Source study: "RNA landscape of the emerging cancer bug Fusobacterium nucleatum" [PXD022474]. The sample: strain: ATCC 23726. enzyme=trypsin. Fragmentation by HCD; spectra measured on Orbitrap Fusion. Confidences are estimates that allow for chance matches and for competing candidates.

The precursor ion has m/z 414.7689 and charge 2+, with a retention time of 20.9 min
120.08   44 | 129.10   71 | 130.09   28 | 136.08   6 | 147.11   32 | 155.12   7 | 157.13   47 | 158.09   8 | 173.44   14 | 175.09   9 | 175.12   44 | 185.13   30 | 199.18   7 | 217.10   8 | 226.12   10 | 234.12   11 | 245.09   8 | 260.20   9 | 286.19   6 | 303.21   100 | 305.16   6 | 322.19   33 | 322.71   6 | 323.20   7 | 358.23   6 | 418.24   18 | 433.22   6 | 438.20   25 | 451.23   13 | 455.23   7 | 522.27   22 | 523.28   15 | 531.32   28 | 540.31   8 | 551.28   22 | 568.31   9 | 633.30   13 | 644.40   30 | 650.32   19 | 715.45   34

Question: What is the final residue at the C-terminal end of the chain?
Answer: R (arginine).

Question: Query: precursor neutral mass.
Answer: It comes to 827.523 Da, via (m/z − 1.00728) × 2.

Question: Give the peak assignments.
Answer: {"y1": 175.12, "y2": 303.21, "y3": 418.24, "y4": 531.32, "y5++": 322.71, "y6": 715.45, "y6++": 358.23, "b2": 185.13, "y1-NH3": 158.09, "y2-NH3": 286.19, "a2": 157.13}

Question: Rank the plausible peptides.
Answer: IAIIDKR, almost certain, 99%

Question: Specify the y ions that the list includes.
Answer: y1, y2, y3, y4, y5 and y6.

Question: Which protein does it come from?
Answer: Ribose-phosphate pyrophosphokinase (prs, Q8RHM2), residues 192 to 198.

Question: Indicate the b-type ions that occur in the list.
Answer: b2.

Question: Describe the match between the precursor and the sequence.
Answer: Theory gives m/z 414.7687; the error is then +0.4 ppm.